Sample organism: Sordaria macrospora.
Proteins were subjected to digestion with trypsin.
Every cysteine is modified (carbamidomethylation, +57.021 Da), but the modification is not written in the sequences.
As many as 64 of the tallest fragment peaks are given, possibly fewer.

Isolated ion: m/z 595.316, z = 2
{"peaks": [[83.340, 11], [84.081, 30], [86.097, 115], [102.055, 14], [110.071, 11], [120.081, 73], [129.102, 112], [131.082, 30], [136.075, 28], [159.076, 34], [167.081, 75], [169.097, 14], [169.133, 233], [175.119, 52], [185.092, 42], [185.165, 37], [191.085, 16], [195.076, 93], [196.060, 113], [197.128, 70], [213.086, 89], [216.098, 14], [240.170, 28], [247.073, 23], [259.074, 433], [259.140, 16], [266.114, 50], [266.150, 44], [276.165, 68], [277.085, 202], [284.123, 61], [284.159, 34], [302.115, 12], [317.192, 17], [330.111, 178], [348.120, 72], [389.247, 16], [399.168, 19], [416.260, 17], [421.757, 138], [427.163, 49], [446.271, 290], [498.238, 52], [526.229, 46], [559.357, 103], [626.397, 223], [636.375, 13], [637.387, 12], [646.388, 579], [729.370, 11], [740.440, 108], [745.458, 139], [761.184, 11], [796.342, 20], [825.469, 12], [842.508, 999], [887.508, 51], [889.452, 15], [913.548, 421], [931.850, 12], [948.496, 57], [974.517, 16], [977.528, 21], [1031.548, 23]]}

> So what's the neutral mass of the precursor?
1188.617 Da, i.e. (m/z − 1.00728) × 2.

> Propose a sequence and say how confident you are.
EM(+15.99)APVSIGITR (firm)

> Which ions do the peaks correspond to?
{"immonium L/I": 86.097, "a1+": 102.055, "int(AP)": 169.097, "int(PV-CO)": 169.133, "y1+": 175.119, "int(PV)": 197.128, "b2-CH4SO+": 213.086, "b2-H2O+": 259.074, "y2-NH3+": 259.140, "int(PVS-H2O)": 266.150, "y2+": 276.165, "b2+": 277.085, "b3-CH4SO+": 284.123, "int(PVS)": 284.159, "b3-H2O+": 330.111, "b3+": 348.120, "y3+": 389.247, "y8++": 421.757, "b4-H2O+": 427.163, "y4+": 446.271, "b5-H2O+": 526.229, "y5+": 559.357, "y6+": 646.388, "y7+": 745.458, "y8-NH3+": 825.469, "y8+": 842.508, "y9+": 913.548}

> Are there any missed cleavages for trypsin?
There are none.

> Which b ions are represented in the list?
b2 and b3.

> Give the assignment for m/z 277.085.
The signal at m/z 277.085 corresponds to b2+, namely the first 2 residues (EM), charge 1+.